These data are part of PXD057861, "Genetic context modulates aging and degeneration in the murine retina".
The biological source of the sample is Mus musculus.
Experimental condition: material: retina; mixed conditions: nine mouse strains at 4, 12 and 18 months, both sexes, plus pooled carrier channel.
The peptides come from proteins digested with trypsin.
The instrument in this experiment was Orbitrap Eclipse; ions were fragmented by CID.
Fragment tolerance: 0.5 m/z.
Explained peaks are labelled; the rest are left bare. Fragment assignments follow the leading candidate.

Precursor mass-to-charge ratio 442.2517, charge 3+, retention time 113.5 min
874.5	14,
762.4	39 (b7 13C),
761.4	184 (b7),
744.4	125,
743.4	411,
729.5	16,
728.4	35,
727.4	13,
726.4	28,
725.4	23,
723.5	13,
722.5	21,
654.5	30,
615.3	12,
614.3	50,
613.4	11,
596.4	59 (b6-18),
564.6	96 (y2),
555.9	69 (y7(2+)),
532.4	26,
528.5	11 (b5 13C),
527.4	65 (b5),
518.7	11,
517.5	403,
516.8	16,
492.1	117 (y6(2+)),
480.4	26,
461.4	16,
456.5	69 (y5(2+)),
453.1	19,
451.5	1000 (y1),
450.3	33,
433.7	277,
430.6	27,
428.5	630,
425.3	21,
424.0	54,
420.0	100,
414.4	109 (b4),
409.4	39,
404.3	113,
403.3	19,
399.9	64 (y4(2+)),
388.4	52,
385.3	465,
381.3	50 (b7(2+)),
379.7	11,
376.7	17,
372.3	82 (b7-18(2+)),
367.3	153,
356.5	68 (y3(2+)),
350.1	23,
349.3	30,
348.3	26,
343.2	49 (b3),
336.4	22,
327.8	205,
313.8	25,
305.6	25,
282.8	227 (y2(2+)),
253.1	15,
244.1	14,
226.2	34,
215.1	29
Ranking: {"[Acetyl]-GDQALSFLK[TMTpro]": "confident"}
Modified residues: acetylation on the N-terminus and a TMTpro tag on K9
Molecular formula: C54[13C]7H98N12[15N]2O18
Monoisotopic mass: 1323.7359 Da
Mass error: -2.0 ppm
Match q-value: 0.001
Protein: ADP/ATP translocase 1 (Slc25a4, P48962)
Location: 2-10
Order taken from the database: G1-D2